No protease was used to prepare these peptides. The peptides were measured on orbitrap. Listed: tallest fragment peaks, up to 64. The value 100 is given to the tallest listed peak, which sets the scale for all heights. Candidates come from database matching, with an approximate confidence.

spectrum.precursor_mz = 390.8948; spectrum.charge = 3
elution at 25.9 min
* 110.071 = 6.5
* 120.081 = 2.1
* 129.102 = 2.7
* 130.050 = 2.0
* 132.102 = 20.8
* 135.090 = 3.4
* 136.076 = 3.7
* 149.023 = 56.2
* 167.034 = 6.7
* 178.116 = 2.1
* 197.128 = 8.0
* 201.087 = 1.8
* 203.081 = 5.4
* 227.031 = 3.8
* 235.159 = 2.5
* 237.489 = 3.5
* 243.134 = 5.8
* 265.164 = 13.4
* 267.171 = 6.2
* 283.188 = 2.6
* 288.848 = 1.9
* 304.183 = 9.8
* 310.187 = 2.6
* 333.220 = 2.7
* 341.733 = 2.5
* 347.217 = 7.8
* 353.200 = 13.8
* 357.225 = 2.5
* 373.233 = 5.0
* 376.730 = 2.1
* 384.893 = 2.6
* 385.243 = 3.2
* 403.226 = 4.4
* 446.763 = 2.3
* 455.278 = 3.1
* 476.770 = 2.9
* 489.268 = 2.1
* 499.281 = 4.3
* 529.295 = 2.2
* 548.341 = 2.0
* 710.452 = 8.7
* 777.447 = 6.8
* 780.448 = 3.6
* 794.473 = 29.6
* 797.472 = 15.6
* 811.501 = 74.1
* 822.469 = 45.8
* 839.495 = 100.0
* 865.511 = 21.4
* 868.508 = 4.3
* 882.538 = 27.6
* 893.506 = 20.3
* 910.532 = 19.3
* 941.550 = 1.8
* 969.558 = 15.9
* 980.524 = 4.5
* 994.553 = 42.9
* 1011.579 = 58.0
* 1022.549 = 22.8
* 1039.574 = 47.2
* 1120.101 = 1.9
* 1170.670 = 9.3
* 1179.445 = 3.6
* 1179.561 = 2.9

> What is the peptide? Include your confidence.
RRRLQEAEL (0.99)

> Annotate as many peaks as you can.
{"132.102": "y1", "235.159": "b3++", "243.134": "y2-H2O", "283.188": "b4-NH3++", "347.217": "b5-NH3++", "384.893": "prec-H2O+++", "446.763": "b7-H2O++", "710.452": "b5", "811.501": "a6", "822.469": "b6-NH3", "839.495": "b6", "882.538": "a7", "893.506": "b7-NH3", "910.532": "b7", "1011.579": "a8", "1022.549": "b8-NH3", "1039.574": "b8", "1170.670": "prec"}

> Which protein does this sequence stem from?
A-kinase anchor protein 17A (AKAP17A, Q02040), residues 406 to 414.

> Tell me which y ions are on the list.
y1.

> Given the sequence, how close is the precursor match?
With a calculated m/z of 390.8949, the error comes to -0.3 ppm.